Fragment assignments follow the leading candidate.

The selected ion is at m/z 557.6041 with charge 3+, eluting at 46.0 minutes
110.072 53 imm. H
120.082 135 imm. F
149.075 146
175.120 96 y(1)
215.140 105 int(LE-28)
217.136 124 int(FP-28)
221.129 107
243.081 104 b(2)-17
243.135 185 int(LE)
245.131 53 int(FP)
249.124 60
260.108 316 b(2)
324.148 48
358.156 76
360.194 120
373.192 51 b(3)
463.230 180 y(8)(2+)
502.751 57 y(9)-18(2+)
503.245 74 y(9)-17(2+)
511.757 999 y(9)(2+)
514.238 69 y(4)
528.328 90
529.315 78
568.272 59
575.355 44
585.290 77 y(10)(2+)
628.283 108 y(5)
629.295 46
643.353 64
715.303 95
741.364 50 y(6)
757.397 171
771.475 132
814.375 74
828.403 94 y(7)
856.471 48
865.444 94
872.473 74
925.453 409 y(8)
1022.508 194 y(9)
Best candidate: MQLEFPPSLNSHDR [very high, 99%]
Chemical formula: C72H111N21O23S
Theoretical neutral mass: 1669.7882 Da
Matched intensity: 68%
Residues whose order the peaks leave open: M1-Q2, S11-D13

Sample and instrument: Species: Homo sapiens. Peptides were generated by digestion with trypsin. The peptide ions were fragmented by HCD.